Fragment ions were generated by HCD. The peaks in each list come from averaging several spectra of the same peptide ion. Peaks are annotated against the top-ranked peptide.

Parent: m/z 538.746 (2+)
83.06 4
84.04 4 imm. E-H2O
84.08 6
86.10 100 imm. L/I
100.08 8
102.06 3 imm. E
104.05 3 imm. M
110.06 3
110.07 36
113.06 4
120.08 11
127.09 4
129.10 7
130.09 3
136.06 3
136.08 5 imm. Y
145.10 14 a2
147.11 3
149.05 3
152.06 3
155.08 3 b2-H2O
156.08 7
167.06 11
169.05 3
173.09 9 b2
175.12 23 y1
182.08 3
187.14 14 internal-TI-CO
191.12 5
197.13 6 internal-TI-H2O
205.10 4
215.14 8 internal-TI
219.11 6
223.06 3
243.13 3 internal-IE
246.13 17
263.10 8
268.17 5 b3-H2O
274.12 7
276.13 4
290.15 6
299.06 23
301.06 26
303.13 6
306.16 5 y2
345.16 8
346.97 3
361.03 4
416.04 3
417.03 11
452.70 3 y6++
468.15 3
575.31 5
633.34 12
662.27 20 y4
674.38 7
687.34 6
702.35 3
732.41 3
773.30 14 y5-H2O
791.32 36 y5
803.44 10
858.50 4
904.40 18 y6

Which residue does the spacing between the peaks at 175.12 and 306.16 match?
Taking the difference yields 131.04, in agreement with methionine (M), residue mass 131.04.

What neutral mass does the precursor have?
1075.477 Da, i.e. (m/z − 1.00728) × 2.

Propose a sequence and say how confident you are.
ATIEY[Phospho]LMR (99%)

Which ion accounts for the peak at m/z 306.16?
That's y2 at m/z 306.16, in other words the last 2 residues (MR), charge 1+.

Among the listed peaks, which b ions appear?
b2.

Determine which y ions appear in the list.
y1, y2, y4, y5 and y6.

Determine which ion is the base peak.
The ion at m/z 86.10 is imm. L/I, corresponding to the immonium ion of leucine or isoleucine.